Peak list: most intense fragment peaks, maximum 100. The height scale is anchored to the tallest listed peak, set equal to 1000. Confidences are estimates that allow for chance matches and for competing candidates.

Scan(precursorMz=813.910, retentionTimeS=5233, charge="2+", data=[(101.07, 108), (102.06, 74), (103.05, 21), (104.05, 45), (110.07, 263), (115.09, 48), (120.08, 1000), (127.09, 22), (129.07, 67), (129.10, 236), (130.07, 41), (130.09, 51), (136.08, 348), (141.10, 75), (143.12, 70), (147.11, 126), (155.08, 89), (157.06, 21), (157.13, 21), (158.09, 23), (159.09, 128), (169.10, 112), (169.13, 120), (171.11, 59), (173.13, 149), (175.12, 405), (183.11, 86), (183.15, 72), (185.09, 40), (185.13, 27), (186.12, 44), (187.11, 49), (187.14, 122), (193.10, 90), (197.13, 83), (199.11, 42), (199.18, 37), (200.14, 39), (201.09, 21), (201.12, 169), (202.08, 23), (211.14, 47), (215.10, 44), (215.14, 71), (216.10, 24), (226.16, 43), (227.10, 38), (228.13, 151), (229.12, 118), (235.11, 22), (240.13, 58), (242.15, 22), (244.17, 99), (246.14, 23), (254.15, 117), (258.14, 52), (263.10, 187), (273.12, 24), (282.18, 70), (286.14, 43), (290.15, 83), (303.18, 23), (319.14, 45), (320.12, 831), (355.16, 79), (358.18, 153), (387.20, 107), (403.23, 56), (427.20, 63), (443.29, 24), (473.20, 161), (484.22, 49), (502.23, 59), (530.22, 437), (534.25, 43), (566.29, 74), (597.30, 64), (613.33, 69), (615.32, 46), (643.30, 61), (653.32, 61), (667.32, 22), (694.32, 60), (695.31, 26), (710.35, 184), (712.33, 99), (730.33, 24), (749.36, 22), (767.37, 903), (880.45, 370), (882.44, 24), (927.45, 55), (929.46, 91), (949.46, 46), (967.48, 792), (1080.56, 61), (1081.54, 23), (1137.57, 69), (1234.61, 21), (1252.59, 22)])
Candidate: QVFDGLSLGGSYLDR, probability 99%
Formula: C72H111N19O24 | Monoisotopic mass: 1625.8049 Da | Share of listed intensity explained: 66% | Bond coverage: 12 of 14 | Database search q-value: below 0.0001 | Taxon: Drosophila melanogaster | Measured neutral mass: 1625.805 Da
Marked peaks: 120.08 immonium F, 767.37 y7, 320.12 int FDG, 967.48 y9, 530.22 b5-NH3, 175.12 y1, 880.45 y8, 136.08 immonium Y, 263.10 int FD, 710.35 y6, 201.12 int LS, 473.20 b4-NH3, 358.18 b3-NH3, 228.13 b2, 173.13 int LS-CO, 229.12 int LD, 101.07 a1, 183.11 int LS-H2O, 290.15 y2, 566.29 y4, 143.12 int GL-CO, 1137.57 y11, 643.30 b6-NH3, 1080.56 y10, 653.32 y5, 171.11 int GL, 240.13 int GLS-H2O, 403.23 y3, 258.14 int GLS, 949.46 y9-H2O, 286.14 int DGL, 200.14 a2, 273.12 y2-NH3, 730.33 b7-NH3, 158.09 y1-NH3, 202.08 int GGS, 749.36 y7-H2O, 235.11 int FD-CO, 1234.61 y12-H2O

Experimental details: Sample origin: Drosophila melanogaster. Protein cleavage by trypsin. The instrument was Q Exactive, and the fragmentation method was HCD.